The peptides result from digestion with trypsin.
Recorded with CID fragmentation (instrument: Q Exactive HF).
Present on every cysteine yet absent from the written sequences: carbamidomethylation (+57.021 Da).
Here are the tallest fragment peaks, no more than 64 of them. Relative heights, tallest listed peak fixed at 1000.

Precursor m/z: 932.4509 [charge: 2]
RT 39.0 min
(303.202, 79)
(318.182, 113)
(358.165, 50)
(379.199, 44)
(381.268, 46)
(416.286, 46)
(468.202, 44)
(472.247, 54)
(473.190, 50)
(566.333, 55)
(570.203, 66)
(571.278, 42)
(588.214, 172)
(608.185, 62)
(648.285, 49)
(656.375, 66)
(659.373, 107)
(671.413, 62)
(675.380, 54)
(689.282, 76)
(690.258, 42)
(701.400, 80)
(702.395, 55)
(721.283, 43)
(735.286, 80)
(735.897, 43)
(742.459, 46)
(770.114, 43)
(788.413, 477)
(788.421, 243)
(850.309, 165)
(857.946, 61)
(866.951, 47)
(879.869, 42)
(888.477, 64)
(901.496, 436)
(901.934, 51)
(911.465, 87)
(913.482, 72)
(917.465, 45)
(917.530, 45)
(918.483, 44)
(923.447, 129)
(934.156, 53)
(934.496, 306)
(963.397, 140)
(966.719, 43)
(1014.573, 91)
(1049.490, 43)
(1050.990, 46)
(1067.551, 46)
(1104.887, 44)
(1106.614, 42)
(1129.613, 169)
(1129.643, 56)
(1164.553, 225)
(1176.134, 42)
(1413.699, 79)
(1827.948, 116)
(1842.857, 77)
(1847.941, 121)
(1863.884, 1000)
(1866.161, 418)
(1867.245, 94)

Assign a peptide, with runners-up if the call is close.
#1 LEDDDFDLIEENLGVK - firm

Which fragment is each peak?
mz,ion
303.202,y3
416.286,y4
659.373,y6
788.413,y7
901.496,y8
1014.573,y9
1129.613,y10
358.165,b3
473.190,b4
588.214,b5
735.286,b6
850.309,b7
963.397,b8
570.203,b5-H2O
923.447,precursor-H2O^2+
1863.884,precursor

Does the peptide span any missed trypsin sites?
The peptide contains none.

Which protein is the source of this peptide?
Transcription elongation factor SPT6 (Supt6h, Q62383), residues 96 to 111.

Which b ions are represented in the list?
b3, b4, b5, b6, b7 and b8.

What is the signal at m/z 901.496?
m/z 901.496 is y8: the last 8 residues (IEENLGVK), charge 1+.